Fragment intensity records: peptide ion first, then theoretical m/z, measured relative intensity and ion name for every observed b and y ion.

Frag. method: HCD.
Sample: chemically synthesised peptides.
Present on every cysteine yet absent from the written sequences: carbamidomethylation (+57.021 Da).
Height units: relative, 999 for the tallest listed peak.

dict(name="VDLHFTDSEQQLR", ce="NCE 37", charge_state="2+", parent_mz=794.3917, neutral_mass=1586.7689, MZ=[175.119, 215.103, 288.203, 416.262, 465.246, 544.320, 612.314, 630.802, 687.344, 760.395, 875.422, 976.469, 1123.538, 1260.597], intensity=[197, 82, 34, 23, 139, 124, 28, 152, 21, 433, 206, 707, 999, 105], label=["y1", "b2", "y2", "y3", "b4", "y4", "b5", "y10²⁺", "y11²⁺", "y6", "y7", "y8", "y9", "y10"])

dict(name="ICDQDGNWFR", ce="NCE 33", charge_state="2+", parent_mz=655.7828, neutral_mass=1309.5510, MZ=[175.119, 274.122, 322.187, 389.149, 461.712, 508.267, 517.208, 519.225, 599.241, 622.310, 632.234, 679.331, 689.256, 794.358, 803.299, 922.417, 989.378, 1037.443, 1197.474], intensity=[227, 360, 230, 96, 10, 151, 16, 6, 119, 67, 16, 635, 4, 400, 5, 421, 5, 999, 363], label=["y1", "b2", "y2", "b3", "y7²⁺", "y3", "b4", "y8²⁺", "y9²⁺", "y4", "b5", "y5", "b6", "y6", "b7", "y7", "b8", "y8", "y9"])

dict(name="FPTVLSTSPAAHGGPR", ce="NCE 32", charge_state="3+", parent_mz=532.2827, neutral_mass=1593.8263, MZ=[175.119, 245.128, 262.140, 381.704, 386.215, 425.220, 475.744, 519.260, 523.274, 575.802, 594.311, 675.860, 762.401, 833.440, 849.433, 1037.512], intensity=[565, 386, 392, 613, 544, 449, 467, 818, 662, 673, 255, 464, 999, 350, 558, 477], label=["y1", "b2", "y5²⁺", "y8²⁺", "y4", "y9²⁺", "y10²⁺", "y11²⁺", "y5", "y12²⁺", "y6", "y14²⁺", "y8", "b8", "y9", "y11"])

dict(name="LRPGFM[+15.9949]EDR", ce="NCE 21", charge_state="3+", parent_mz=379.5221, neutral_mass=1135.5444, MZ=[175.119, 270.192, 283.616, 286.171, 290.146, 357.150, 359.689, 419.188, 424.210, 424.267, 434.187, 512.237, 566.224, 571.335, 713.292, 718.370, 770.314], intensity=[109, 386, 208, 119, 218, 88, 401, 916, 24, 278, 999, 262, 368, 725, 27, 27, 67], label=["y1", "b2", "y4²⁺", "b5²⁺", "y2", "y5²⁺", "b6²⁺", "y3", "b7²⁺", "b4", "y7²⁺", "y8²⁺", "y4", "b5", "y5", "b6", "y6"])

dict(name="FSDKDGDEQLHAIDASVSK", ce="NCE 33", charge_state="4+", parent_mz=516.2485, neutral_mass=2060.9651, MZ=[147.113, 234.145, 235.108, 333.213, 350.135, 383.156, 420.245, 424.855, 433.230, 448.534, 464.248, 491.282, 520.790, 524.571, 548.250, 571.620, 584.820, 606.309, 609.962, 636.778, 638.973, 639.294, 649.341, 672.297, 706.854, 719.393, 735.365, 765.305, 786.352, 790.430, 792.879, 821.871, 865.387, 894.348, 927.489, 1040.573], intensity=[225, 392, 91, 73, 19, 38, 112, 33, 19, 20, 240, 172, 66, 15, 12, 244, 31, 174, 232, 36, 799, 999, 89, 52, 22, 156, 180, 43, 68, 242, 309, 24, 33, 16, 107, 22], label=["y1", "y2", "b2", "y3", "b3", "b7²⁺", "y4", "b11³⁺", "y12³⁺", "b12³⁺", "y9²⁺", "y5", "y10²⁺", "b14³⁺", "b15³⁺", "y16³⁺", "y11²⁺", "y6", "y17³⁺", "b11²⁺", "y18³⁺", "b18³⁺", "y12²⁺", "b12²⁺", "y13²⁺", "y7", "y14²⁺", "b7", "b14²⁺", "y8", "y15²⁺", "b15²⁺", "b16²⁺", "b8", "y9", "y10"])